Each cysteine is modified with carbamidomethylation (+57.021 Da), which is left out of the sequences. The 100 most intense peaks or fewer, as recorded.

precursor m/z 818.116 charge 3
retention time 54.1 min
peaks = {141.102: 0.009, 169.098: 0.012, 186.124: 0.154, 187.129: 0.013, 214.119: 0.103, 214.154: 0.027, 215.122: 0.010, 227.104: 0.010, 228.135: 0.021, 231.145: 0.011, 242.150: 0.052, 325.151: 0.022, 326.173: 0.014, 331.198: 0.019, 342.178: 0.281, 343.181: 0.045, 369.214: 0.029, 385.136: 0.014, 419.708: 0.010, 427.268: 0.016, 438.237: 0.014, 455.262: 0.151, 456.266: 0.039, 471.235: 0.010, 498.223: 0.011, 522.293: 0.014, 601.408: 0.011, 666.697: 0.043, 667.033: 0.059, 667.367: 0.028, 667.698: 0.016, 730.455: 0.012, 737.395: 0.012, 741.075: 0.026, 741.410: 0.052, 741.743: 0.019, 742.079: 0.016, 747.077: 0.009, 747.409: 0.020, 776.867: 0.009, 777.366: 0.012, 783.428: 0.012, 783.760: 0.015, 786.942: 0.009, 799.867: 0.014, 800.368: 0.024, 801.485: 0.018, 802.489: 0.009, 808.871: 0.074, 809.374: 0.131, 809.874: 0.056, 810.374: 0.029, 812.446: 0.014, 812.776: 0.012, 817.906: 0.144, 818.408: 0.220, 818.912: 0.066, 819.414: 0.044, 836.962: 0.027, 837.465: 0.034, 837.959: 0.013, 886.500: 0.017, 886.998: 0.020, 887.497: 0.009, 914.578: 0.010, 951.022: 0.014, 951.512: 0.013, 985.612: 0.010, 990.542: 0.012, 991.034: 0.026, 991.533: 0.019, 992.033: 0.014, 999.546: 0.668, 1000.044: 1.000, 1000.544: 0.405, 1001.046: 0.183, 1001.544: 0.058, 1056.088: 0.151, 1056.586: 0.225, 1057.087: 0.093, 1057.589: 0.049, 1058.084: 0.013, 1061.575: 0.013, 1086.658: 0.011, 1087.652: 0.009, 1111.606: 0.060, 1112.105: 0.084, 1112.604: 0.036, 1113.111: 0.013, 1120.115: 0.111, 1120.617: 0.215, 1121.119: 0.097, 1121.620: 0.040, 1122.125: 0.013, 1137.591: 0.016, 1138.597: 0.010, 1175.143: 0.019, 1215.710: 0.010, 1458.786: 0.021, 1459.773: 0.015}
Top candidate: NVQLPEVTINEETALAEVNLKK
Est. probability: 0.99
Could also be: none
Modifications: none; Monoisotopic mass: 2451.3221 Da; Protein: Exosome complex component RRP43 (EXOSC8, Q96B26); Protein positions: 162-183; Species: Homo sapiens; Neutral mass: 2451.326 Da
Explained peaks: 601.408 = y5, 730.455 = y6, 801.485 = y7, 914.578 = y8, 985.612 = y9, 1086.658 = y10, 1215.710 = y11, 1458.786 = y13, 836.962 = y15(2+), 886.500 = y16(2+), 951.022 = y17(2+), 999.546 = y18(2+), 1056.088 = y19(2+), 1120.115 = y20(2+), 747.077 = y20(3+), 214.119 = b2, 342.178 = b3, 455.262 = b4, 990.542 = y18-H2O(2+), 991.034 = y18-NH3(2+), 1111.606 = y20-NH3(2+), 325.151 = b3-NH3, 438.237 = b4-NH3, 186.124 = a2, 427.268 = a4, 812.446 = prec-NH3(3+), 214.154 = internal QL-CO, 227.104 = internal PE, 228.135 = internal VQ, 242.150 = internal QL, 326.173 = internal PEV, 187.129 = a2+i, 215.122 = b2+i, 343.181 = b3+i, 456.266 = b4+i, 747.409 = y20(3+)+i, 802.489 = y7+i, 812.776 = prec-NH3(3+)+i, 837.465 = y15(2+)+i, 886.998 = y16(2+)+i, 887.497 = y16(2+)+2i, 991.533 = y18-NH3(2+)+i, 992.033 = y18-NH3(2+)+2i, 1000.044 = y18(2+)+i, 1000.544 = y18(2+)+2i, 1001.046 = y18(2+)+3i, 1056.586 = y19(2+)+i, 1057.087 = y19(2+)+2i, 1057.589 = y19(2+)+3i, 1087.652 = y10+i, 1112.105 = y20-NH3(2+)+i, 1112.604 = y20-NH3(2+)+2i, 1113.111 = y20-NH3(2+)+3i, 1120.617 = y20(2+)+i, 1121.119 = y20(2+)+2i, 1121.620 = y20(2+)+3i

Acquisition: The material is from Homo sapiens. The digesting enzyme was trypsin. Fragmentation type: HCD.